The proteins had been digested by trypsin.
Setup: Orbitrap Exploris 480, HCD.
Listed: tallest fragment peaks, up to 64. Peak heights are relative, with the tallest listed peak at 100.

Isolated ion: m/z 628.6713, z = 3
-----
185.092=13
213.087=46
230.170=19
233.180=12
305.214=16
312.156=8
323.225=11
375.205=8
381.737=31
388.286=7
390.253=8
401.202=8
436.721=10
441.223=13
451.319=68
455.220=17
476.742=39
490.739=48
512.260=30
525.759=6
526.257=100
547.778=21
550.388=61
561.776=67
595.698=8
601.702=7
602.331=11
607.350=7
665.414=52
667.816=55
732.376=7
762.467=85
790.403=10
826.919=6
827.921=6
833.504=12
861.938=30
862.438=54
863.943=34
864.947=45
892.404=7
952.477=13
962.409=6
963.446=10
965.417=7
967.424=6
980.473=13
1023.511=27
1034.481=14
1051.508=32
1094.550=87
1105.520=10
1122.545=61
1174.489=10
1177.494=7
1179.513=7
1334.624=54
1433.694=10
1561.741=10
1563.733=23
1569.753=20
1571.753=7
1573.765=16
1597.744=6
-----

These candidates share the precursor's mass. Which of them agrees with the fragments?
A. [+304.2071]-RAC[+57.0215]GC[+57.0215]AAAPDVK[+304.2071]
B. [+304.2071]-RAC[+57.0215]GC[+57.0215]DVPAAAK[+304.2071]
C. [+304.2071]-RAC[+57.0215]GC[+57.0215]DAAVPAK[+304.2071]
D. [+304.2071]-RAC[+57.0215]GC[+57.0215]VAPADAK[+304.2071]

A

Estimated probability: 0.99
What each peak is:
451.319,y1
550.388,y2
665.414,y3
762.467,y4
381.737,y4^2
833.504,y5
375.205,b4^2
455.220,b5^2
980.473,b6
490.739,b6^2
1051.508,b7
526.257,b7^2
1122.545,b8
561.776,b8^2
1334.624,b10
667.816,b10^2
1433.694,b11
732.376,b4-NH3
892.404,b5-NH3
963.446,b6-NH3
1034.481,b7-NH3
1105.520,b8-NH3
952.477,a6
1023.511,a7
1094.550,a8
185.092,int PD-CO
213.087,int PD
312.156,int PDV
305.214,tag ion